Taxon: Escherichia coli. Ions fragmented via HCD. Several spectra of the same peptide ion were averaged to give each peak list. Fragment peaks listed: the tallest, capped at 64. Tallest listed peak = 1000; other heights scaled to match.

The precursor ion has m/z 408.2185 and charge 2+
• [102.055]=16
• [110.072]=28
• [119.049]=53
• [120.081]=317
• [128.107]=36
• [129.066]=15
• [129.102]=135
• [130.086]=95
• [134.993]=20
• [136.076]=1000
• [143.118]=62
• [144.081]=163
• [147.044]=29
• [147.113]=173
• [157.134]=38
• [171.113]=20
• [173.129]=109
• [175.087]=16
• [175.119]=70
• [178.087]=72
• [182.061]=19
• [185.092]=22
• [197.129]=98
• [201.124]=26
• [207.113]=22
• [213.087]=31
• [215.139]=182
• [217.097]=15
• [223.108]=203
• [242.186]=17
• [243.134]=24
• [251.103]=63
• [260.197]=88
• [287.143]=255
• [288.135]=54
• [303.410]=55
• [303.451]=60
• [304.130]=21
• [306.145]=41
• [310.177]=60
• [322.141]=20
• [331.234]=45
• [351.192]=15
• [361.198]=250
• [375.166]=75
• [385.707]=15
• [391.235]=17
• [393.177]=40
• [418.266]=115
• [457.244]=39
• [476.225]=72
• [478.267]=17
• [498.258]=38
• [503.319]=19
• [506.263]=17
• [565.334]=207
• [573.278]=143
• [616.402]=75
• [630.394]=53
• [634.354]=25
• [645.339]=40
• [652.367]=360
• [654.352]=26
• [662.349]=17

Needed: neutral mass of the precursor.
Applying (m/z − 1.00728) × 2 yields 814.422 Da.

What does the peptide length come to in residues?
Peptide length = 7 residues.

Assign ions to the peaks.
- 147.113: y1+
- 260.197: y2+
- 331.234: y3+
- 418.266: y4+
- 565.334: y5+
- 652.367: y6+
- 251.103: b2+
- 129.102: y1-H2O+
- 130.086: y1-NH3+
- 242.186: y2-H2O+
- 201.124: y4-NH3++
- 634.354: y6-H2O+
- 223.108: a2+
- 288.135: internal-FSA-H2O
- 304.130: internal-SFS-H2O
- 306.145: internal-FSA
- 322.141: internal-SFS
- 393.177: internal-SFSA
- 120.081: imm. F
- 136.076: imm. Y

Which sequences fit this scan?
YSFSALK 85%; alternatively YSFSAIK 15%

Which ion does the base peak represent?
You are looking at imm. Y at m/z 136.076, which corresponds to the immonium ion of tyrosine.

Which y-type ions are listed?
y1, y2, y3, y4, y5 and y6.

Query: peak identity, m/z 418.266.
m/z 418.266 represents y4+, namely the last 4 residues (SALK), charge 1+.